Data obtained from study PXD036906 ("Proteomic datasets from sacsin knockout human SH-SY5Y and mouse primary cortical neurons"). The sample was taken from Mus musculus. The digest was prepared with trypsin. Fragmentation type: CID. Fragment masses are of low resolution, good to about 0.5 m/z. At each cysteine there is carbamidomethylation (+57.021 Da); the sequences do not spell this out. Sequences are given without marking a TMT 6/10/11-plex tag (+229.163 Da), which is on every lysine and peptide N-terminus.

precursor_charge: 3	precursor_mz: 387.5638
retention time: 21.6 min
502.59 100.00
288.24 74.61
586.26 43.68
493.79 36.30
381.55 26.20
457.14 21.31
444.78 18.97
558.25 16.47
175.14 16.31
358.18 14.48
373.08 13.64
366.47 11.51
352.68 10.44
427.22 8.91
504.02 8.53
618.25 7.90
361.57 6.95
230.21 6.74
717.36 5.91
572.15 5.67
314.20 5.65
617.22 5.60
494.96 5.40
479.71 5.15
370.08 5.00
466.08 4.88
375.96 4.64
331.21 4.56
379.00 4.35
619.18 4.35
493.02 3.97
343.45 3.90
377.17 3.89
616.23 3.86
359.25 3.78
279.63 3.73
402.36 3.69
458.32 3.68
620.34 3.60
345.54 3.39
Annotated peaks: y1 175.14 | y2 331.21 | y4 2+ 288.24 | y5 2+ 352.68 | y6 2+ 402.36 | b1 358.18 | b2 457.14 | b3 586.26 | b4 717.36 | b6 2+ 493.79 | y2-NH3 314.20 | y3-NH3 427.22 | a3 or y4-NH3 558.25 | p-H2O 3+ 381.55 | b2 isotope 458.32
Candidates, best first:
#1 QVEMIRR (99%)
Mods: only the fixed ones | Calculated mass: 1159.6699 Da | Precursor error: -0.2 ppm | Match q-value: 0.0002 | Precursor neutral mass: 1159.670 Da